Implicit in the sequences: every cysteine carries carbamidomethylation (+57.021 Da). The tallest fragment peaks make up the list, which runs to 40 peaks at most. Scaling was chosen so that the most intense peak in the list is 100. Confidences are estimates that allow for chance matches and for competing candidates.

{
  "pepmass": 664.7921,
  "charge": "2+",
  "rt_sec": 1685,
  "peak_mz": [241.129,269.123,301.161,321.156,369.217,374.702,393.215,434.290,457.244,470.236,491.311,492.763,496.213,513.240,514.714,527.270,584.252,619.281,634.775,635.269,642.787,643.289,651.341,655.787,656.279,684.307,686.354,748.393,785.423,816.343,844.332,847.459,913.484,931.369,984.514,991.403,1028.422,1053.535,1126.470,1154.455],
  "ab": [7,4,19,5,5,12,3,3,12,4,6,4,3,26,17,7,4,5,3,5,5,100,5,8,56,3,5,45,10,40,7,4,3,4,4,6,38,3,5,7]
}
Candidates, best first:
1. [Carbamyl]-TRPDGNCFYR | 99%
Mods: carbamylation on the N-terminus
Molecular formula: C55H81N19O18S
Precursor mass error: -2.3 ppm
Backbone bonds with an ion: 7 of 9
Protein match: Ubiquitin thioesterase OTUB1 (OTUB1, Q96FW1)
Location: 85-94
Protein's organism: Homo sapiens
Precursor neutral mass: 1327.570 Da
Peak labels:
m/z 656.28: precursor-NH3(2+)
m/z 816.34: y6
m/z 1028.42: y8
m/z 513.24: b4
m/z 301.16: b2
m/z 514.71: y8(2+)
m/z 655.79: precursor-H2O(2+)
m/z 1154.46: b9
m/z 844.33: b7
m/z 991.40: b8
m/z 1126.47: a9
m/z 321.16: y2-NH3
m/z 584.25: y9-NH3(2+)
m/z 931.37: y7
m/z 684.31: b6

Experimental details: The sample was sourced from Homo sapiens. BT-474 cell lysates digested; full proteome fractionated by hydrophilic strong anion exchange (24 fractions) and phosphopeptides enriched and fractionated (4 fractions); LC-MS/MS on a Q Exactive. Conditions of this sample: strain: BT-474; material: cultured breast cancer cells; extract: full proteome, hydrophilic strong anion exchange fractionation; fraction: 2. Cleavage enzyme: trypsin. Fragmentation by HCD.